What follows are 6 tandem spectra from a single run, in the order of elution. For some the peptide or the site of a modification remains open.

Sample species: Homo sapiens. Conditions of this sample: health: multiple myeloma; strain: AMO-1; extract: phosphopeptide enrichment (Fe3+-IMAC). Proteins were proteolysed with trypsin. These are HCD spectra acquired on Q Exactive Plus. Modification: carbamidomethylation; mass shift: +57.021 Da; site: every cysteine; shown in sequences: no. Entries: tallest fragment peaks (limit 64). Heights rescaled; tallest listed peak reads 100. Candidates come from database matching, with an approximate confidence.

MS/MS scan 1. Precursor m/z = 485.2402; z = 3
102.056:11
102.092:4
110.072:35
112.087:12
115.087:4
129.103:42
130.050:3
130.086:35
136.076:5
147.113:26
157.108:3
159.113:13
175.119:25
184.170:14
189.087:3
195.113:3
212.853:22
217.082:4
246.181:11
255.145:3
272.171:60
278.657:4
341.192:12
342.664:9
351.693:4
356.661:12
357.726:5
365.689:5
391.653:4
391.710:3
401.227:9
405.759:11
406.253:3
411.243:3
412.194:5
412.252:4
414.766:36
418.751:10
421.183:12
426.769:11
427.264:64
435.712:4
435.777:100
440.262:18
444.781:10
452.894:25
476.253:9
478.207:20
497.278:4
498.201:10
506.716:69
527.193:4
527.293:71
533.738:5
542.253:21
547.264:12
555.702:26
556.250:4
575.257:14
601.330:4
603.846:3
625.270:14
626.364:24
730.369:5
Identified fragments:
imm E: 102.056
imm R-NH3: 112.087
b2²⁺: 129.103
y1-H2O: 157.108
y1: 175.119
y2-NH3: 255.145
y2: 272.171
y3-H3PO4: 341.192
b6²⁺: 365.689
y4-H3PO4: 440.262
y5-H3PO4: 527.293
b5: 601.330
y5: 625.270
y6-H3PO4: 626.364
b6: 730.369
Sequences that fit:
#1 KKEQSEVSVS[Phospho]PR (99%)
Molecular formula: C57H101N18O24P
From protein: Arginine/serine-rich coiled-coil protein 2 (RSRC2, Q7L4I2)
Protein positions: 23-34
Measured neutral mass: 1452.699 Da

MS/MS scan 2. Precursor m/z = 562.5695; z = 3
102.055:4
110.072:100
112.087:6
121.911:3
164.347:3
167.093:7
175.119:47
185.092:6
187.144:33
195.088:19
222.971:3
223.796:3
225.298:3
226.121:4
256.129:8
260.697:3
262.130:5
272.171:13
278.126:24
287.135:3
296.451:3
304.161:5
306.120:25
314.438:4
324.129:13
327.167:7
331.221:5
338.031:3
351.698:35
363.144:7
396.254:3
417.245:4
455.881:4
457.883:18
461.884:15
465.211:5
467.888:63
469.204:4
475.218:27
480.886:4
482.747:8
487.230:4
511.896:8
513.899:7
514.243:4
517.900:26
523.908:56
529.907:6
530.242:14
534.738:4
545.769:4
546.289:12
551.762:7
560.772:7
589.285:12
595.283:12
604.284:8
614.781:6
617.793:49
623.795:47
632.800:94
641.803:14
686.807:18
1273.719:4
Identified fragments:
a1: 102.055
imm H: 110.072
imm R-NH3: 112.087
y1: 175.119
y2-NH3: 287.135
y2: 304.161
b3-H2O: 306.120
b3: 324.129
y5²⁺: 351.698
b4-H2O: 363.144
y3: 417.245
y7²⁺: 482.747
precursor-H3PO4³⁺: 529.907
y4: 546.289
y9-H3PO4²⁺: 560.772
y10-H3PO4²⁺: 604.284
y11-H3PO4²⁺: 632.800
Sequences that fit:
#1 EGHGSS[Phospho]SFDRELER (55%)
#2 EGHGSSS[Phospho]FDRELER (40%)
From protein: Pre-mRNA-splicing factor 38B (PRPF38B, Q5VTL8)
Protein positions: 284-297
Measured neutral mass: 1684.687 Da

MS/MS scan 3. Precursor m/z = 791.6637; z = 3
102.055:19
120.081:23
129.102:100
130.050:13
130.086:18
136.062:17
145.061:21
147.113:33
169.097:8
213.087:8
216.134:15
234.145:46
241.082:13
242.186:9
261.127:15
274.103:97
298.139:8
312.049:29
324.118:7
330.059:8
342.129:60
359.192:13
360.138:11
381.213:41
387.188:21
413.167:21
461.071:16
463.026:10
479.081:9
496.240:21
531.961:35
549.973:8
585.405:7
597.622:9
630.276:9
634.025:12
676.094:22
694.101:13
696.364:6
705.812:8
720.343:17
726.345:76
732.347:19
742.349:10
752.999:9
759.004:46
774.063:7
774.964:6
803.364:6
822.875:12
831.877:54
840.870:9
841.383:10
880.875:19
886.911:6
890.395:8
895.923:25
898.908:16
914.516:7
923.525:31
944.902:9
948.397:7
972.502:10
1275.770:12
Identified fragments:
imm E: 102.055
imm F: 120.081
y1-H2O: 129.102
y1-NH3: 130.086
b2: 145.061
y1: 147.113
y2-H2O: 216.134
y2: 234.145
b3: 274.103
a4: 359.192
y3: 381.213
b4: 387.188
y4: 496.240
b8-NH3: 726.345
precursor-H3PO4³⁺: 759.004
b18-H3PO4²⁺: 890.395
Sequences that fit:
#1 SGEIKGNGSGGS[Phospho]RENS[Phospho]TVDFSK (35%)
#2 SGEIKGNGS[Phospho]GGSRENS[Phospho]TVDFSK (25%)
#3 SGEIKGNGS[Phospho]GGS[Phospho]RENSTVDFSK (15%)
#4 SGEIKGNGSGGSRENS[Phospho]T[Phospho]VDFSK (5%)
#5 something unlisted (20%)
From protein: Sodium bicarbonate cotransporter 3 (SLC4A7, Q9Y6M7)
Protein positions: 392-413
Measured neutral mass: 2371.969 Da

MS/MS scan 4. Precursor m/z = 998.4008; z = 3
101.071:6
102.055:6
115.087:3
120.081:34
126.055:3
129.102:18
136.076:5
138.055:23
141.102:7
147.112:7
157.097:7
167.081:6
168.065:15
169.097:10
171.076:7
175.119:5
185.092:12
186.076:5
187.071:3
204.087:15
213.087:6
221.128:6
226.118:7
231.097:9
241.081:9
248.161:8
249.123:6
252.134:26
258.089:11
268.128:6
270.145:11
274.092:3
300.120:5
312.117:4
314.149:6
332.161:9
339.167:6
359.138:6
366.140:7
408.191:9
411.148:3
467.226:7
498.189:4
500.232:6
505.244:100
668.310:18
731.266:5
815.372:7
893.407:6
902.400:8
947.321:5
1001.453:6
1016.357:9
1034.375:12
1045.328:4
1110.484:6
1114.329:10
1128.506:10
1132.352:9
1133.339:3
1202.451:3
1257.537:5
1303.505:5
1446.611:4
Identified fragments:
imm E: 102.055
imm F: 120.081
y1-H2O: 129.102
imm Y: 136.076
internal-PA-CO: 141.102
y1: 147.112
internal-SP-CO: 157.097
internal-SP-H2O: 167.081
internal-PA: 169.097
internal-SP: 185.092
internal-TE-H2O: 213.087
internal-TF-CO: 221.128
internal-TE: 231.097
y2: 248.161
internal-TF: 249.123
internal-PAT-H2O: 252.134
internal-PC: 258.089
internal-PAT: 270.145
internal-PSF-H2O: 314.149
internal-PSF: 332.161
internal-PCT: 359.138
b6-H3PO4²⁺: 366.140
y3: 408.191
y8²⁺: 500.232
y4: 505.244
y5: 668.310
b6-H3PO4: 731.266
y6: 815.372
y7: 902.400
b9-H3PO4: 1034.375
b8: 1045.328
y9-H2O: 1110.484
b9-H2O: 1114.329
y9: 1128.506
b9: 1132.352
b11-H3PO4: 1202.451
y10: 1257.537
b12-H3PO4: 1303.505
Sequences that fit:
#1 KCEES[Phospho]DSESPATFSTEEPSFYPCTK (60%)
#2 KCEESDS[Phospho]ESPATFSTEEPSFYPCTK (25%)
#3 KCEESDSES[Phospho]PATFSTEEPSFYPCTK (10%)
From protein: Zinc finger protein 644 (ZNF644, Q9H582)
Protein positions: 390-414
Measured neutral mass: 2992.181 Da

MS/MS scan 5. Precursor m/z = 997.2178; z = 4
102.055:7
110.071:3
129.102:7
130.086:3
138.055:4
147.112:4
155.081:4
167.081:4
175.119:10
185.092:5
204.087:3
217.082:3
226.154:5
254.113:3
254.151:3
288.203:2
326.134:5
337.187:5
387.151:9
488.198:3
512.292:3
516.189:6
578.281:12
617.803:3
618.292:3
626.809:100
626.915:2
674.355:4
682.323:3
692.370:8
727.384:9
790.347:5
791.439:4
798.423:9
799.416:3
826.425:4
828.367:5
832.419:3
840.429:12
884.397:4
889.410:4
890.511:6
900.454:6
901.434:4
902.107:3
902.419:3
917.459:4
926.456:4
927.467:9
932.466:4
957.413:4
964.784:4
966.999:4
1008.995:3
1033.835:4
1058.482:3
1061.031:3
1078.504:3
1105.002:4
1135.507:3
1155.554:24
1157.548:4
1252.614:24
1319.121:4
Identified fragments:
imm E: 102.055
imm H: 110.071
internal-PG: 155.081
internal-SP-H2O: 167.081
y1: 175.119
internal-SP: 185.092
internal-PGV: 254.151
y2: 288.203
internal-PSSD: 387.151
y4: 512.292
internal-PSSDE: 516.189
y10²⁺: 578.281
y11-H2O²⁺: 617.803
y11-NH3²⁺: 618.292
y11²⁺: 626.809
y12-H2O²⁺: 682.323
y6: 727.384
b7-H3PO4: 790.347
y7: 798.423
b15-H3PO4²⁺: 840.429
y16²⁺: 884.397
b15²⁺: 889.410
b17-H3PO4²⁺: 917.459
y8: 927.467
b18-H3PO4²⁺: 966.999
b20-H3PO4²⁺: 1061.031
y21²⁺: 1105.002
y10: 1155.554
y11: 1252.614
Sequences that fit:
#1 NS[Phospho]PVTKT[Phospho]PPRDLPTIPGVTSPSSDEPPMEASQSHLR (65%)
#2 NS[Phospho]PVT[Phospho]KTPPRDLPTIPGVTSPSSDEPPMEASQSHLR (15%)
#3 something unlisted (20%)
Measured neutral mass: 3984.842 Da

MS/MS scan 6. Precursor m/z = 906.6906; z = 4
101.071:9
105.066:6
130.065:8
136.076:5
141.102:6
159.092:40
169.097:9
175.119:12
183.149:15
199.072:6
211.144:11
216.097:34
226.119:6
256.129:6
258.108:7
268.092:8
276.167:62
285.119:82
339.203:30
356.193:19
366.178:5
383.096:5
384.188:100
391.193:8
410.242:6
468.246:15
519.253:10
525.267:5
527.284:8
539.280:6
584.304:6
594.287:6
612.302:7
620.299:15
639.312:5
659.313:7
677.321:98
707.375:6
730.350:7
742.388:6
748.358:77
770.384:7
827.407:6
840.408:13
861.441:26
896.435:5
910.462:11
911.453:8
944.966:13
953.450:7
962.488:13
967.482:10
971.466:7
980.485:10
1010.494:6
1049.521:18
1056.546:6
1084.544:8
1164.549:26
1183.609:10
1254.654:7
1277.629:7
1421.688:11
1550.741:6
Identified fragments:
imm Q: 101.071
internal-PA-CO: 141.102
imm W: 159.092
internal-PA: 169.097
y1: 175.119
internal-PL-CO: 183.149
b2-NH3: 199.072
internal-PL: 211.144
b2: 216.097
internal-PAS: 256.129
internal-QE: 258.108
y2: 276.167
b3-H3PO4: 285.119
internal-PLQ: 339.203
b3: 383.096
b4-H3PO4: 384.188
y3: 391.193
internal-APLQ: 410.242
internal-PLQE: 468.246
y4: 519.253
y10²⁺: 525.267
internal-PASTGL: 527.284
internal-PLQEGS: 612.302
y5: 620.299
y6-H2O: 659.313
y6: 677.321
y7-H2O: 730.350
y7: 748.358
y8: 861.441
y17²⁺: 896.435
b10-H3PO4: 910.462
y18²⁺: 944.966
y9: 962.488
b11-H3PO4: 967.482
y19²⁺: 980.485
y10: 1049.521
y11: 1164.549
y12: 1277.629
y14: 1421.688
y15: 1550.741
Sequences that fit:
#1 SQS[Phospho]VPASTGLGWGSGLVAPLQEGSIDSTLAGTQDTR (90%)
Molecular formula: C150H244N43O59P
From protein: Neurobeachin-like protein 2 (NBEAL2, Q6ZNJ1)
Protein positions: 757-792
Measured neutral mass: 3622.733 Da